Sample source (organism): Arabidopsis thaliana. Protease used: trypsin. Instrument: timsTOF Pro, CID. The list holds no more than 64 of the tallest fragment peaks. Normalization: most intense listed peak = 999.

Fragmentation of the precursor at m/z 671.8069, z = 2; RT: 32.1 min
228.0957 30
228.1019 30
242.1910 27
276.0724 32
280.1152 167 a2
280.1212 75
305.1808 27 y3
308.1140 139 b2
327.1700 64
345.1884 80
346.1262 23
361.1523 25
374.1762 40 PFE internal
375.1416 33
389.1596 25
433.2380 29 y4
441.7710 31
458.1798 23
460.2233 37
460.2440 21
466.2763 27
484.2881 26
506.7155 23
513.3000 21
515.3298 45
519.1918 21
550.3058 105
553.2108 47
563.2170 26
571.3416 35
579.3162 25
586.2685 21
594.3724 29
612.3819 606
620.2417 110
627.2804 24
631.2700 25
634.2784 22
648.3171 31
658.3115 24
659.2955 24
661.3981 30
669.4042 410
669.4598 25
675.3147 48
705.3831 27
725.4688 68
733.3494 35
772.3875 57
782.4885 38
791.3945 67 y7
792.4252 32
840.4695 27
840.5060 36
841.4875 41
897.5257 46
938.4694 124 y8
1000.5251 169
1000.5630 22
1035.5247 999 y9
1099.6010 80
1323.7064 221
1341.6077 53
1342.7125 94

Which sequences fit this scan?
C[+57.0215]FPFEQTQGTK (high, 99%)

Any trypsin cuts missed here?
None were missed.